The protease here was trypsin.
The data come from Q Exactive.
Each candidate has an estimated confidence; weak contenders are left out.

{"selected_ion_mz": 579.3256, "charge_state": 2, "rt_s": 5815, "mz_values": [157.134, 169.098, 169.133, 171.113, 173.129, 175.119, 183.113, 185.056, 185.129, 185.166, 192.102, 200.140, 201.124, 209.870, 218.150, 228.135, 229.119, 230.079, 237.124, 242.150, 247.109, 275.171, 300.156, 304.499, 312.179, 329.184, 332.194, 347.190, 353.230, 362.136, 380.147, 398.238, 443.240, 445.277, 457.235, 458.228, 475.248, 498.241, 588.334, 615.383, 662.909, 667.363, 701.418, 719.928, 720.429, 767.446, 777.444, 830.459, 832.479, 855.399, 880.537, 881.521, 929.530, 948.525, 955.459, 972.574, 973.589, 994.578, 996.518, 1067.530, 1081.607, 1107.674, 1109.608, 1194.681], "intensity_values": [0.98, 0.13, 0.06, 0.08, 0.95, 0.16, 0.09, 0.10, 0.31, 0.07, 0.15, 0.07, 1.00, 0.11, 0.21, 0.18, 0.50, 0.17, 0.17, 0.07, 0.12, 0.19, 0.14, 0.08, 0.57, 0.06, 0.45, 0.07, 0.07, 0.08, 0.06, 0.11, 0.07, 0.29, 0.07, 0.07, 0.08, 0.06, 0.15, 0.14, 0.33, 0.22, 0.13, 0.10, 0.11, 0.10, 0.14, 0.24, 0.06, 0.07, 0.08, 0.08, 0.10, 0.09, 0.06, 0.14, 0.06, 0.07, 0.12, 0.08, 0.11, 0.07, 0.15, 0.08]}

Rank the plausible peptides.
- DLVELLQEAK - 99%

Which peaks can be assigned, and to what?
218.150 = y2, 347.190 = y3, 475.248 = y4, 588.334 = y5, 701.418 = y6, 830.459 = y7, 929.530 = y8, 229.119 = b2, 457.235 = b4, 200.140 = y2-H2O, 329.184 = y3-H2O, 458.228 = y4-NH3, 201.124 = a2

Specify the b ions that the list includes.
b2 and b4.